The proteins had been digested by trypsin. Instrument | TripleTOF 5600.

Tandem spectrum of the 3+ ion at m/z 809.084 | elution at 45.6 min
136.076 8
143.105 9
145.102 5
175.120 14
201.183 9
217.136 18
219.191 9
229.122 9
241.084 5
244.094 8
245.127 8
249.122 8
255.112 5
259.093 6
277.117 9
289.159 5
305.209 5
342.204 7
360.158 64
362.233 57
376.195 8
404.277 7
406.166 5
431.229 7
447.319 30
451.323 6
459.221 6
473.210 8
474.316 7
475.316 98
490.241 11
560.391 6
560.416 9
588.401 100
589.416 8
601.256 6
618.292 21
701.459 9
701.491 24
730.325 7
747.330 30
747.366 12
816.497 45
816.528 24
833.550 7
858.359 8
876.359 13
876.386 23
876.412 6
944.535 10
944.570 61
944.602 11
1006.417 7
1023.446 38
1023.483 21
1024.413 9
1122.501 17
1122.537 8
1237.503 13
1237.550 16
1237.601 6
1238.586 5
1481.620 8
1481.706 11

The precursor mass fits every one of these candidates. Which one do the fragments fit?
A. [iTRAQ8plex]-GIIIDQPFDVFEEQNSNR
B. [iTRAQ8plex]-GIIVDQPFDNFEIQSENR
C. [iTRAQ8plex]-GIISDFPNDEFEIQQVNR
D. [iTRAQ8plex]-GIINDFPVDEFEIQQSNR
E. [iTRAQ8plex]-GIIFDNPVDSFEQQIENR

Answer: A, [iTRAQ8plex]-GIIIDQPFDVFEEQNSNR. Matched b and y ions per candidate: 16 for A, 5 for B, 5 for C, 6 for D and 5 for E.

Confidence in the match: 0.99
Interpreted peaks:
175.12,y1
289.16,y2
376.20,y3
490.24,y4
618.29,y5
747.33,y6
876.39,y7
1023.45,y8
1122.50,y9
1237.55,y10
362.23,b1
475.32,b2
588.40,b3
701.49,b4
816.53,b5
944.57,b6
473.21,y4-NH3
730.33,y6-NH3
858.36,y7-H2O
1006.42,y8-NH3
1023.48,y17-H2O(2+)
447.32,a2
560.42,a3
241.08,int. EE-H2O
244.09,int. DQ
245.13,int. PF
249.12,int. FE-CO
259.09,int. EE
277.12,int. FE
342.20,int. IID
459.22,int. PFDV